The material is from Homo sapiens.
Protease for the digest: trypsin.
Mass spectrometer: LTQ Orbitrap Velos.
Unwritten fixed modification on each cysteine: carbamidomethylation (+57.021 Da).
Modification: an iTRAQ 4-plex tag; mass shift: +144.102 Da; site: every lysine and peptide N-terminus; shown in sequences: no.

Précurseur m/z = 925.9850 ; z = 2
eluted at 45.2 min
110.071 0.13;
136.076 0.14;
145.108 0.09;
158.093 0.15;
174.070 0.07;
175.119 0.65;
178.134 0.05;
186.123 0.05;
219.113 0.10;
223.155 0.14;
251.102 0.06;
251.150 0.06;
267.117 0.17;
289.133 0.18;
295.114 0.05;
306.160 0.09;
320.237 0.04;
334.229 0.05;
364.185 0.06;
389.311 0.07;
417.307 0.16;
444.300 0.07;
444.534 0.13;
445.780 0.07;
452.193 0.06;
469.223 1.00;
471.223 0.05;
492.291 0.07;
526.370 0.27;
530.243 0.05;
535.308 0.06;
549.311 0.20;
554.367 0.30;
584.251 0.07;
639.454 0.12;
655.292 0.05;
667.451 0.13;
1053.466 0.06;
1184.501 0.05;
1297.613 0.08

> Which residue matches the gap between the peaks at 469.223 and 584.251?
Gap 115.028: aspartate (D), residue mass 115.027.

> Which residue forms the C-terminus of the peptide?
Arginine (R)

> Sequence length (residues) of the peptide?
Residue count: 13.

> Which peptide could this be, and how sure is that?
KHIMGQNVADYMR, probability 99%

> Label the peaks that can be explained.
- Imm-H, 110.071
- Imm-Y, 136.076
- cleaved tag, 145.108
- y1-NH3, 158.093
- y1, 175.119
- int(HI-CO), 223.155
- int(HI), 251.150
- int(YM-CO), 267.117
- y2-NH3, 289.133
- int(YM), 295.114
- y2, 306.160
- a1, 389.311
- b1, 417.307
- y3-NH3, 452.193
- y3, 469.223
- b6(2+), 492.291
- a2, 526.370
- b7(2+), 549.311
- b2, 554.367
- y4, 584.251
- a3, 639.454
- y5, 655.292
- b3, 667.451
- y11, 1297.613

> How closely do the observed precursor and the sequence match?
Referenced to the computed m/z of 925.9840, the error is +1.1 ppm.

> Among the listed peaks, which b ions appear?
b1, b2, b3, b6 and b7.